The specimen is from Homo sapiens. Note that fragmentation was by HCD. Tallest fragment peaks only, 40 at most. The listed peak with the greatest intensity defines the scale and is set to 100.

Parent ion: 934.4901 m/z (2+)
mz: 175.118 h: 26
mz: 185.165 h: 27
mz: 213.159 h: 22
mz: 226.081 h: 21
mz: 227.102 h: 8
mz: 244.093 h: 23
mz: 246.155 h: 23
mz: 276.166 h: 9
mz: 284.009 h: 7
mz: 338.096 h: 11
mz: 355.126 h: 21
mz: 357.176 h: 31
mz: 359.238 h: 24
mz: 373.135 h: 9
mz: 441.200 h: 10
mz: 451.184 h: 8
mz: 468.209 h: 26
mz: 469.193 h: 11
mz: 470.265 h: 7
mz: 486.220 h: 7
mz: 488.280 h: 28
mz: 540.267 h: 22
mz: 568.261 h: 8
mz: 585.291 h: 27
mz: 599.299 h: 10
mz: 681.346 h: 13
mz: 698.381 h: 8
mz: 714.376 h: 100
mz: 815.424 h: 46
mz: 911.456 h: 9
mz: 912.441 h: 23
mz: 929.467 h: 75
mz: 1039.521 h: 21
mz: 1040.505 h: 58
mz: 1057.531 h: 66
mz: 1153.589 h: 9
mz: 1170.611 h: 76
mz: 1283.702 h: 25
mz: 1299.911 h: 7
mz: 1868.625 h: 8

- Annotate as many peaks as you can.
  175.118 = y1; 185.165 = a2; 213.159 = b2; 226.081 = int(EN-H2O); 227.102 = int(PE); 244.093 = int(EN); 246.155 = y2; 355.126 = int(ENE-H2O); 357.176 = int(NEL); 359.238 = y3; 373.135 = int(ENE); 470.265 = y4-H2O; 486.220 = int(ENEL); 488.280 = y4; 540.267 = int(PEEIA); 568.261 = b5-NH3; 585.291 = b5; 681.346 = b6-NH3; 714.376 = y6; 815.424 = y7; 911.456 = y8-H2O; 912.441 = y8-NH3; 929.467 = y8; 1039.521 = y9-H2O; 1040.505 = y9-NH3; 1057.531 = y9; 1153.589 = y10-NH3; 1170.611 = y10; 1283.702 = y11

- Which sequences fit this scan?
  LVENELLQNTPEEIAR (99%)